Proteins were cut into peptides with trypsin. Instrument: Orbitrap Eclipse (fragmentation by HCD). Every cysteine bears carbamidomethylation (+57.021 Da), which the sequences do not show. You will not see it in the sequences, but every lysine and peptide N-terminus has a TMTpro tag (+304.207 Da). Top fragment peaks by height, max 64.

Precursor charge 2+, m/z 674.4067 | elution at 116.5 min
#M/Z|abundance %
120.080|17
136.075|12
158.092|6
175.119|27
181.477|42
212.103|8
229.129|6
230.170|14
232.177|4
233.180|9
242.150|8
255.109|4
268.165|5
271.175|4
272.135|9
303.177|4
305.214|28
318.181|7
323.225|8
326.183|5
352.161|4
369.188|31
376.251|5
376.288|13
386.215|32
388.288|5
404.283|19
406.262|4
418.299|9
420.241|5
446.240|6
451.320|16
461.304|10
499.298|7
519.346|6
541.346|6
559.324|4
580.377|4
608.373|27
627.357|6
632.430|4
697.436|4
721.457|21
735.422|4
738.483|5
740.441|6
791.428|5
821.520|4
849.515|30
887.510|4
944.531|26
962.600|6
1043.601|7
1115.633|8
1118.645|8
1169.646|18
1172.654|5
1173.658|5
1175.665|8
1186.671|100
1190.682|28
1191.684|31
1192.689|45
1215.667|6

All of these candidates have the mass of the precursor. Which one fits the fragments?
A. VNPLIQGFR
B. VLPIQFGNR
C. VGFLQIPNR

C, which is VGFLQIPNR. b and y ion matches: 3 for A, 3 for B and 13 for C.

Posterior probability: 99%
Peak labels: 120.080 -> F immonium | 158.092 -> y1-NH3 | 175.119 -> y1 | 272.135 -> y2-NH3 | 305.214 -> cleaved tag | 318.181 -> GFL internal | 369.188 -> y3-NH3 | 376.288 -> a1 | 386.215 -> y3 | 404.283 -> b1 | 446.240 -> GFLQ internal | 461.304 -> b2 | 499.298 -> y4 | 580.377 -> a3 | 608.373 -> b3 | 627.357 -> y5 | 721.457 -> b4 | 740.441 -> y6 | 821.520 -> a5 | 849.515 -> b5 | 887.510 -> y7 | 944.531 -> y8 | 962.600 -> b6